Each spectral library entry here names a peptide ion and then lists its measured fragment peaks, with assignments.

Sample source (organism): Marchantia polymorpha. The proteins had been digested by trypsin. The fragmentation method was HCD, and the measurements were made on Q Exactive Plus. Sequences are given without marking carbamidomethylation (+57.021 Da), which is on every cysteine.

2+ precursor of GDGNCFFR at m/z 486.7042
101.07	16	?
102.06	19	?
104.05	12	?
110.07	58	?
120.08	92	immonium F
127.05	43	?
129.10	97	?
130.09	18	?
133.04	36	immonium C(cam)
136.08	67	?
141.07	10	?
141.10	18	?
143.12	19	?
145.06	19	a2
147.11	28	?
152.07	13	?
157.13	14	?
158.09	13	y1-NH3
169.10	14	?
169.13	16	?
171.11	9	?
172.07	11	?
173.06	27	b2
173.13	10	?
175.12	100	y1
185.13	11	?
185.16	26	?
186.12	25	?
187.07	9	?
197.13	11	?
201.12	11	?
213.16	12	?
215.08	30	?
226.15	9	?
232.11	98	?
232.14	10	?
234.14	12	?
244.17	42	?
260.11	12	?
276.17	92	?
281.09	13	?
284.20	9	?
288.20	11	?
322.19	56	y2
328.17	10	?
337.67	12	?
371.24	23	?
406.20	12	?
421.72	9	?
469.25	44	y3
496.22	13	?
524.21	20	?
533.23	12	?
599.26	18	?
629.29	52	y4
646.31	20	?
674.33	65	?
687.41	13	?
743.33	13	y5
745.38	11	?
786.47	18	?
800.35	33	y6
811.38	10	?
842.43	9	?
Estimated confidence: 99%

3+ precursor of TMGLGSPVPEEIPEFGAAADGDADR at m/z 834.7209
102.06	7	immonium E
120.08	37	immonium F
129.10	5	?
133.06	10	?
136.08	30	?
143.51	5	?
169.13	8	int(PV-CO)
175.12	32	y1
197.13	7	int(PV)
199.11	36	int(PE-CO)
205.10	15	a2
227.10	100	int(PE)
233.09	10	b2
276.06	17	?
276.13	7	int(FGA)
290.12	12	b3
346.17	6	?
348.12	6	?
356.14	64	int(PEE)
361.18	30	y3
374.17	23	int(PEF)
403.20	7	b4
431.19	15	y9++
441.23	11	?
469.23	28	int(PEEI)
474.23	6	?
502.23	16	int(PEFGA)
511.22	7	?
513.31	18	?
529.24	13	b6-H2O
533.23	69	y5
547.25	9	b6
552.26	11	int(PVPEE)
573.26	12	int(PEFGAA)
637.27	10	y13-H2O++
644.30	7	b7
646.28	76	y13++
648.26	44	y6
665.35	12	int(PVPEEI)
695.32	9	int(PEEIPE)
702.82	5	y14++
715.38	7	a8
719.29	69	y7
725.36	33	b8-H2O
743.37	48	b8
790.33	64	y8
861.37	25	y9
880.39	8	y17++
916.96	8	?
917.46	11	?
917.97	13	?
918.39	75	y10
969.45	6	y19-H2O++
1031.51	6	?
1032.00	9	?
1065.45	53	y11
1080.50	11	b11-H2O
1098.51	27	b11
1193.59	14	b12-H2O
1194.52	14	?
1195.50	7	?
1211.60	31	b12
1291.55	95	y13
1437.67	6	?
Estimated confidence: 99%